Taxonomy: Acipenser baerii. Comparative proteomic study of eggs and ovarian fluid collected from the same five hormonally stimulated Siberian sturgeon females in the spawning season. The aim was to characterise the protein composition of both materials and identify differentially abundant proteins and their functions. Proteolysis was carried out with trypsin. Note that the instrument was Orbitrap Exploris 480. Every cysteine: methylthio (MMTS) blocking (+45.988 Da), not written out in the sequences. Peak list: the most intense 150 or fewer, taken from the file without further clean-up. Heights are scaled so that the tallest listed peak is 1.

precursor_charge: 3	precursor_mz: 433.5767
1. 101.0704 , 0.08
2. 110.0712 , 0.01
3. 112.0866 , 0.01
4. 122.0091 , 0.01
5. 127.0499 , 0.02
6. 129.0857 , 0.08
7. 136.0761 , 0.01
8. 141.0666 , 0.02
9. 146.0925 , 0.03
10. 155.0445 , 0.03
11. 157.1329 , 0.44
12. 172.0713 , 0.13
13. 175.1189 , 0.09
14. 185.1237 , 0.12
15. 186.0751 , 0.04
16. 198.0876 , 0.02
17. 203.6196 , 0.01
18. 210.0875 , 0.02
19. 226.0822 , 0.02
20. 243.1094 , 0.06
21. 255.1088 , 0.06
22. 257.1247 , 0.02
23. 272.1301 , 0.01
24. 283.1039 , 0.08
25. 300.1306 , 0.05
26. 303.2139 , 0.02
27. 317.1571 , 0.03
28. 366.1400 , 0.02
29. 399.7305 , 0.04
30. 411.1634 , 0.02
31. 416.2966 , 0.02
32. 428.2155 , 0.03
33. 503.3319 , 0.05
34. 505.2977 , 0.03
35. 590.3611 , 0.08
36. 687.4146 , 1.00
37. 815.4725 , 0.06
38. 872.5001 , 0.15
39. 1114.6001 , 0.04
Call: ALGNAGQPSSIKR
Assignment confidence: 99%
Modified residues: none | Chemical formula: C54H95N19O18 | Monoisotopic mass: 1297.7102 Da | Mass error: -1.5 ppm | Share of listed intensity explained: 76% | Backbone bonds with an ion: 9 of 12 | Neutral mass: 1297.708 Da | Order taken from the database: A1-L2, G3-A5
Fragment assignments: 101.0704 (Imm-Q), 112.0866 (Imm-R-NH3), 157.1329 (a2), 172.0713 (GN internal), 175.1189 (y1), 243.1094 (GNA internal), 257.1247 (AGQ internal), 300.1306 (GNAG internal), 303.2139 (y2), 399.7305 (y7-NH3^2), 416.2966 (y3), 503.3319 (y4), 590.3611 (y5), 687.4146 (y6), 815.4725 (y7), 872.5001 (y8), 1114.6001 (y11)